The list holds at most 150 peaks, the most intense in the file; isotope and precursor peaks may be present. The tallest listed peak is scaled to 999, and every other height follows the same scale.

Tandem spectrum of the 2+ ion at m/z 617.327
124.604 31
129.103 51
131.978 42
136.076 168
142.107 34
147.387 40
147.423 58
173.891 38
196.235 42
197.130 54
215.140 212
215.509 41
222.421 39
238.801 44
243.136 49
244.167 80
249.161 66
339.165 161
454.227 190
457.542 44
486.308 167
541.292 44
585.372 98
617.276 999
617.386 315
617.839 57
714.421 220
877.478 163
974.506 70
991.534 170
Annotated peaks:
129.103	y1-H2O
136.076	immonium Y
215.140	a2
243.136	b2
244.167	y2
339.165	b3-H2O
486.308	y5
585.372	y6
714.421	y7
877.478	y8
974.506	y9-NH3
991.534	y9
Leading candidate: ELNYEVGGKPK
Conf.: 99%
Formula: C55H88N14O18 | Explained intensity: 42% | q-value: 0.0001 | Protein match: Bis(5'-nucleosyl)-tetraphosphatase [asymmetrical] (LOC113505248, A0A7E5WSA8) | Position in protein: 74-84 | Species: Trichoplusia ni | Order not fixed by the main ion series: E1-L2, G7-K9, P10-K11

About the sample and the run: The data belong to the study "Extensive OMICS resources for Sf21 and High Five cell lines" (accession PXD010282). Species listed for the study: Spodoptera frugiperda and Trichoplusia ni. The sample: strain: High Five; material: cells; extract: tryptic peptides, high pH reversed-phase prefractionated; method: MaxQuant Andromeda peak list, HCD FTMS. Digestion was done with trypsin. Peaks come from MaxQuant's processed lists, in which most multiply charged fragments are given as 1+.